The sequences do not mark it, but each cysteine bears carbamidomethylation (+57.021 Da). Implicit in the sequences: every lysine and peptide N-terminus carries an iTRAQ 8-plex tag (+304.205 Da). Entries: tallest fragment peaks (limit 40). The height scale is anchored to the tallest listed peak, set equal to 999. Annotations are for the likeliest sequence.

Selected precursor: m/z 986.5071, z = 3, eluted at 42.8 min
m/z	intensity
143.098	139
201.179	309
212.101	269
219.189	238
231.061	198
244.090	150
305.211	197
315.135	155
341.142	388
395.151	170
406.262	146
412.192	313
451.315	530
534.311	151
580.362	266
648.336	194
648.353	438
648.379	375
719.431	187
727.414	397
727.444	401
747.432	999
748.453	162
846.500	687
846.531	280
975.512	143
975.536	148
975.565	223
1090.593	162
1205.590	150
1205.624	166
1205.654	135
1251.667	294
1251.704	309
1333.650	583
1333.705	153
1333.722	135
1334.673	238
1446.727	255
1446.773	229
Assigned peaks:
- y_1, 451.315
- y_2, 580.362
- y_8, 1251.704
- b_1, 406.262
- b_2, 534.311
- b_3, 648.353
- b_4, 747.432
- b_5, 846.500
- b_6, 975.536
- b_8, 1205.590
- b_9, 1333.650
- b_10, 1446.727
- a_4, 719.431
- PN internal, 212.101
- DD internal, 231.061
- DQ internal, 244.090
- PNE internal, 341.142
- cleaved tag, 305.211
Peptide: TQNVVEDDQIIFPNEAIFEK
Certainty: high, 99%
Other candidates: none in contention
Precursor mass error: -21.9 ppm
Bonds covered: 12 of 19
Source protein: Pru domain-containing protein (Ahy_B03g064552, A0A444ZZT1)
Position in protein: 75-94
Precursor neutral mass: 2956.499 Da
Order taken from the database: I11-F12, P13-F18

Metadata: Source organism: Arachis hypogaea. Conditions of this sample: run type: fraction series; material: shell; extract: high-pH reversed-phase peptide fraction; itraq channels: mixed treatment conditions. Proteins were subjected to digestion with trypsin. The data come from TripleTOF 5600.